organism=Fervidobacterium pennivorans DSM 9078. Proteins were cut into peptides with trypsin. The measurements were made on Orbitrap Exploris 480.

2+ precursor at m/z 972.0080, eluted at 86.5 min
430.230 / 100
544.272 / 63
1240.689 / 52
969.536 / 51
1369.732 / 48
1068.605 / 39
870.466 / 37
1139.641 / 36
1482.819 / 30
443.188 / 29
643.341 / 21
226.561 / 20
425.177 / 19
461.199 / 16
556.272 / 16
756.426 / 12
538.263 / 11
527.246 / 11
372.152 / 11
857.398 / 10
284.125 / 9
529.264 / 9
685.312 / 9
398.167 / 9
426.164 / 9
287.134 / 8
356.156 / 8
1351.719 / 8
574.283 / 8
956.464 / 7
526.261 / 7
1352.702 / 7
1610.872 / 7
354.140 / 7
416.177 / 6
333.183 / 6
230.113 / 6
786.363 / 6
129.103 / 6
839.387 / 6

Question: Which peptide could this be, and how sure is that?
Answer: SSGTGALETAVVNLVNPGEK
Match confidence: secure

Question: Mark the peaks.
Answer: y1-18 = 129.103, int TGA = 230.113, int PGE = 284.125, int GTGA = 287.134, b5-18 = 372.152, int NPGE = 398.167, y4 = 430.230, b6-18 = 443.188, b6 = 461.199, y5-18 = 526.261, y5-17 = 527.246, y5 = 544.272, b7-18 = 556.272, b7 = 574.283, y6 = 643.341, b8-18 = 685.312, y7 = 756.426, b9-18 = 786.363, b10-18 = 857.398, y8 = 870.466, b11-18 = 956.464, y9 = 969.536, y10 = 1068.605, y11 = 1139.641, y12 = 1240.689, y13-18 = 1351.719, y13-17 = 1352.702, y13 = 1369.732, y14 = 1482.819, y16 = 1610.872